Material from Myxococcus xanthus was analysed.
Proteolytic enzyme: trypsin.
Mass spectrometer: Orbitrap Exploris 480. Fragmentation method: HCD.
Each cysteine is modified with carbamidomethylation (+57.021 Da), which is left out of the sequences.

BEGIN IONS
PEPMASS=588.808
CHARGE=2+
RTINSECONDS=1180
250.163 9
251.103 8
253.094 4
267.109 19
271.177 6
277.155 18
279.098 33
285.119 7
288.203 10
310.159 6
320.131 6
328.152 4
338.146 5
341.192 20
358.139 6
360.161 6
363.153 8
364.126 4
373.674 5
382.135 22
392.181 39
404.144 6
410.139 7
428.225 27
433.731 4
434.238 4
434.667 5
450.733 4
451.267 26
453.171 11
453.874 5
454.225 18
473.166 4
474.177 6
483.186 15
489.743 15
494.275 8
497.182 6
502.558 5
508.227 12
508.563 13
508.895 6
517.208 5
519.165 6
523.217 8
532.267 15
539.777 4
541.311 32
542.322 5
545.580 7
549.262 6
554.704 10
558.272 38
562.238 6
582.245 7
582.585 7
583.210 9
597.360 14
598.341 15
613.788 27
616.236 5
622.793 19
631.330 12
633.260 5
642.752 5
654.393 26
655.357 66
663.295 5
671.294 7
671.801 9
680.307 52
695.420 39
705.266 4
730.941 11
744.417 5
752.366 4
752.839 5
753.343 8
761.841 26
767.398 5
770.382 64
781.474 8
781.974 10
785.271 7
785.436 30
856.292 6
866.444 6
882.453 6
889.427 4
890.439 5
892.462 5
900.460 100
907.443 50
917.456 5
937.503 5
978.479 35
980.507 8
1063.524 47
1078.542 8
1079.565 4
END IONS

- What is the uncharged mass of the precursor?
  1175.601 Da. Working: subtract the proton mass 1.00728 from the m/z, then multiply by 2.

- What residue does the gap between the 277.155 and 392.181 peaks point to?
  The match is aspartate (D): gap 115.026, residue mass 115.027.

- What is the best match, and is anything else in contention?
  IYDMILSHGK (confidence 99%)

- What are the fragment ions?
  * 341.19 = y3
* 428.23 = y4
* 541.31 = y5
* 654.39 = y6
* 785.44 = y7
* 900.46 = y8
* 450.73 = y8^2
* 1063.52 = y9
* 532.27 = y9^2
* 277.16 = b2
* 392.18 = b3
* 523.22 = b4
* 882.45 = y8-18
* 360.16 = DMI internal
* 410.14 = YDM internal
* 451.27 = ILSH internal

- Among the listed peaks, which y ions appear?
  y3, y4, y5, y6, y7, y8 and y9.

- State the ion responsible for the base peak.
  Identity of m/z 900.460: y8 - the last 8 residues (DMILSHGK), charge 1+.

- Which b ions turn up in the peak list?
  b2, b3 and b4.